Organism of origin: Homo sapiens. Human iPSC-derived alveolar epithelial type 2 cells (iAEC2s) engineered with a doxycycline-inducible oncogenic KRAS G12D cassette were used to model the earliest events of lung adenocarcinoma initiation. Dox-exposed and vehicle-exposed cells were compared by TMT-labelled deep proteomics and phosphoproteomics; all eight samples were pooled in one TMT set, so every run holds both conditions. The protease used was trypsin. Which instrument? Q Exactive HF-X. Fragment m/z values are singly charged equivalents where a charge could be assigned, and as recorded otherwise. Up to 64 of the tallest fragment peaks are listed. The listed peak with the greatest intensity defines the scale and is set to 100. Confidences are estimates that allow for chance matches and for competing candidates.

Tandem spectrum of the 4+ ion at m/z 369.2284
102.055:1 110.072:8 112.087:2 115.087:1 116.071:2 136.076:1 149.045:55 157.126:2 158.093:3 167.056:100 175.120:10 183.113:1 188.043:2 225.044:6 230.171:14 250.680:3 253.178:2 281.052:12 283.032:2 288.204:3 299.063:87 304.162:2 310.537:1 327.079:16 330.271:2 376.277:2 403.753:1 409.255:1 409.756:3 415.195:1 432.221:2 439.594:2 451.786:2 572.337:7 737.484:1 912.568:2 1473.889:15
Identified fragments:
175.120  y(1)
304.162  y(2)
432.221  y(3)
451.786  y(5)^2+
572.337  b(3)
310.537  b(4)^3+
158.093  y(1)-NH3
415.195  y(3)-NH3
912.568  b(4)-NH3
1473.889  p
102.055  imm(E)
112.087  imm(R-NH3)
230.171  intact tag
First choice: (tmt)-RADK(tmt)LQER - highly likely
Share of listed intensity explained: 16% | Source protein: GRIP1-associated protein 1 (GRIPAP1, Q4V328) | Organism: Homo sapiens | Observed mass: 1472.884 Da | Residues whose order the peaks leave open: R1-D3